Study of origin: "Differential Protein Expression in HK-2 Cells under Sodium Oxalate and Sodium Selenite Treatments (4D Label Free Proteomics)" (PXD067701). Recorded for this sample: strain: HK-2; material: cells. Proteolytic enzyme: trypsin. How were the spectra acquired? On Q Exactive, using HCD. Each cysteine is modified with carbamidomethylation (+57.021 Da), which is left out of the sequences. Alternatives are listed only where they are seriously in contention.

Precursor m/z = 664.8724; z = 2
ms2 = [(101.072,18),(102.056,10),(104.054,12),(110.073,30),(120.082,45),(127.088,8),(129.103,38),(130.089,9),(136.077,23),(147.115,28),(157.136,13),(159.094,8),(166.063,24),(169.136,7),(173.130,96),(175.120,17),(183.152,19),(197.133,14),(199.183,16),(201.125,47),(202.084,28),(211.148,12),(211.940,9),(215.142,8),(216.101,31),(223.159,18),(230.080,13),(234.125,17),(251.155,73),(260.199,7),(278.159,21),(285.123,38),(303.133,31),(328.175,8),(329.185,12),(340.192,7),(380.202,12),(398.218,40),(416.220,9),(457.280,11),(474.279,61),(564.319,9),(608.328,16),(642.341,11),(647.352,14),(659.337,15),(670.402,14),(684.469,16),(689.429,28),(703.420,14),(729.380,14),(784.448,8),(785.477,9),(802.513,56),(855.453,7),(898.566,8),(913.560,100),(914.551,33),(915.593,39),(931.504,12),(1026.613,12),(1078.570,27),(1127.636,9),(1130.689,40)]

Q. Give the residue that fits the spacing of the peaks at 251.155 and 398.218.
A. Between the peaks lies a gap of 147.063, matching phenylalanine (F), for which the residue mass is 147.068.

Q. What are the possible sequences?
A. LHFFNPVPVMK
Conf.: 99%

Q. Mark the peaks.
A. 104.05 imm. M, 110.07 imm. H, 120.08 imm. F, 129.10 y1-H2O, 130.09 y1-NH3, 147.12 y1, 223.16 a2, 251.16 b2, 278.16 y2, 328.18 int(PVM), 380.20 b3-H2O, 398.22 b3, 474.28 y4, 608.33 y10++, 659.34 b5, 670.40 y6, 784.45 y7, 855.45 b7, 931.50 y8, 1078.57 y9

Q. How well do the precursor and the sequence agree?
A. theoretical_mz=664.8628; error=+14.4 ppm.

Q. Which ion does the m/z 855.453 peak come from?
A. m/z 855.453 = b7; the first 7 residues (LHFFNPV), charge 1+.

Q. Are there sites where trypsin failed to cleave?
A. The peptide contains none.

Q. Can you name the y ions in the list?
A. y1, y2, y4, y6, y7, y8, y9 and y10.